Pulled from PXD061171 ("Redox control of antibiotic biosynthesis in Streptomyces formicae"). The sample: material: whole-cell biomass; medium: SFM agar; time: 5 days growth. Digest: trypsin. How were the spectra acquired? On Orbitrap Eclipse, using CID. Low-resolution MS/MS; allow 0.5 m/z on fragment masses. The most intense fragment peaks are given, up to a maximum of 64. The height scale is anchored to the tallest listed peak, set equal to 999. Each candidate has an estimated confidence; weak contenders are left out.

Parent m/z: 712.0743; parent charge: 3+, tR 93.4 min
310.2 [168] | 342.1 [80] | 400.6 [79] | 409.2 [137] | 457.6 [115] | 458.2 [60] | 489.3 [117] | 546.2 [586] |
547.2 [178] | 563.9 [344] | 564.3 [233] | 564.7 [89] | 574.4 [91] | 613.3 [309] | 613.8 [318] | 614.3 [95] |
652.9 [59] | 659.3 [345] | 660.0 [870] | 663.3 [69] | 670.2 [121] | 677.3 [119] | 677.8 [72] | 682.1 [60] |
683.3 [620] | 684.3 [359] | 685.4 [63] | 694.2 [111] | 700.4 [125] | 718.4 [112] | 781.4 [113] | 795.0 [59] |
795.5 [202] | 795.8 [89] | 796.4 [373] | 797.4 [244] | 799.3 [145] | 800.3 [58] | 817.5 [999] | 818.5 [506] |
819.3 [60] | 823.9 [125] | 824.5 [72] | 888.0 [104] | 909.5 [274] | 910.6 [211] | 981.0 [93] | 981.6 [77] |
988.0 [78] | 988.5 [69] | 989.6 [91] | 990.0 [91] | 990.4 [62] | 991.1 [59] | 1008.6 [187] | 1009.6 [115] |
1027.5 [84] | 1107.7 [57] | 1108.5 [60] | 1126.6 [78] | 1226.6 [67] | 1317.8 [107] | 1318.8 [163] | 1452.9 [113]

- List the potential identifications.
  [TMTpro]-GPDGSVPLVVLLHGGAWR, 0.99

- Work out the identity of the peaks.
  489.3 -> y(4), 546.2 -> y(5), 683.3 -> y(6), 342.1 -> y(6)++, 796.4 -> y(7), 909.5 -> y(8), 1008.6 -> y(9), 1107.7 -> y(10), 1317.8 -> y(12), 659.3 -> y(12)++, 781.4 -> y(15)++, 574.4 -> b(3), 718.4 -> b(5), 817.5 -> b(6), 409.2 -> b(6)++, 1027.5 -> b(8), 1126.6 -> b(9), 563.9 -> b(9)++, 613.8 -> b(10)++, 670.2 -> b(11)++, 795.5 -> b(13)++, 823.9 -> b(14)++, 981.0 -> b(17)++, 700.4 -> b(5)-H2O, 799.3 -> b(6)-H2O, 1108.5 -> b(9)-H2O, 547.2 -> y(5) isotope, 684.3 -> y(6) isotope, 797.4 -> y(7) isotope, 800.3 -> b(6)-H2O isotope, 818.5 -> b(6) isotope

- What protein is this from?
  Putative lipase/esterase (KY5_4260, A0A291QCH5), residues 49 to 66.

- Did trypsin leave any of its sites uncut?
  Missed cleavages: none.

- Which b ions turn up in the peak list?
  b3, b5, b6, b8, b9, b10, b11, b13, b14 and b17.

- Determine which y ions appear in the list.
  y4, y5, y6, y7, y8, y9, y10, y12 and y15.